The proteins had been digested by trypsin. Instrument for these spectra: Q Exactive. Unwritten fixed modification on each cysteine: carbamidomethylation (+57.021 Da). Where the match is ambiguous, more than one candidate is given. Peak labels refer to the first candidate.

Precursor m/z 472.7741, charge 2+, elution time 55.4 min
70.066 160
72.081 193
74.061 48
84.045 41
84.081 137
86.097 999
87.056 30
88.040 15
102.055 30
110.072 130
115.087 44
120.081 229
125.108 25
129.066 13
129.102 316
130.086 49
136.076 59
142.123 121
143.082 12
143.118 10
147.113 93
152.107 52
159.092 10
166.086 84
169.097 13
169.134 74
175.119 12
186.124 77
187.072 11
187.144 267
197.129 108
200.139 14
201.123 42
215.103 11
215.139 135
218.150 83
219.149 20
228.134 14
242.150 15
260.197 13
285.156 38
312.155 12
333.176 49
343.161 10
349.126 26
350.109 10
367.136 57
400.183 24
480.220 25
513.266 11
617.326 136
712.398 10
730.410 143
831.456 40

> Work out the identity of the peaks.
147.113 (y1+ +K) | 218.150 (y2+ +A) | 333.176 (y3+ +D) | 617.326 (y6+ +GNL) | 730.410 (y7+ +L) | 831.456 (y8+ +T) | 215.139 (b2+ +LT) | 129.102 (y1-H2O+) | 130.086 (y1-NH3+) | 200.139 (y2-H2O+) | 201.123 (y2-NH3+) | 712.398 (y7-H2O+) | 197.129 (b2-H2O+) | 187.144 (a2+) | 187.072 (internal DA) | 228.134 (internal NL) | 285.156 (internal LGN) | 343.161 (internal NLD) | 400.183 (internal GNLD) | 74.061 (imm(T)) | 84.081 (imm(K-NH3)) | 86.097 (imm(L/I)) | 87.056 (imm(N)) | 88.040 (imm(D))

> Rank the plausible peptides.
#1 LTLGNLDAK - firm, 99%

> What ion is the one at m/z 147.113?
The m/z 147.113 peak is y1+, meaning the last residue (K), charge 1+.

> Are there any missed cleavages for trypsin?
No missed sites.

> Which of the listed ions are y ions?
y1, y2, y3, y6, y7 and y8.